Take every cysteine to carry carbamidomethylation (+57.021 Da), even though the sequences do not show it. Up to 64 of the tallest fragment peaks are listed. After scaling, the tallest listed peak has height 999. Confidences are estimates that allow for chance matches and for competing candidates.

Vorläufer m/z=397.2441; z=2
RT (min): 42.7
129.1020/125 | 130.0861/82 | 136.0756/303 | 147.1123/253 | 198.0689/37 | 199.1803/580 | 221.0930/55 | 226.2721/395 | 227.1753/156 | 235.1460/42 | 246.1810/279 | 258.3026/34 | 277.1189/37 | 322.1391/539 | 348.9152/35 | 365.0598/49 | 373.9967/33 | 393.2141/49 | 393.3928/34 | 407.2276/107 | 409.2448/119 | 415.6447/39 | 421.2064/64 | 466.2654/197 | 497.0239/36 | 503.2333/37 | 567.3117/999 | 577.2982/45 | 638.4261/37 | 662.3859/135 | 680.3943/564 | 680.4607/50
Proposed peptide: ILTGYVK [99%]
Precursor mass error: -1.1 ppm | Explained intensity: 80% | Bond coverage: 6 of 6 | Order taken from the database: none
Fragment annotation: 129.1020 is y_1-H2O; 130.0861 is y_1-NH3; 136.0756 is imm(Y); 147.1123 is y_1; 199.1803 is a_2; 221.0930 is internal GY; 227.1753 is b_2; 246.1810 is y_2; 322.1391 is internal TGY; 409.2448 is y_3; 421.2064 is internal TGYV; 466.2654 is y_4; 567.3117 is y_5; 662.3859 is y_6-H2O; 680.3943 is y_6

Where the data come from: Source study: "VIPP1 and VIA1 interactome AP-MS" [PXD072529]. Species listed for the study: Synechocystis sp. PCC 6803 and Chlamydomonas reinhardtii. Recorded for this sample: extract: co-immunoprecipitation eluate, in-gel trypsin digest. enzyme=trypsin. Precursor fragmentation: HCD.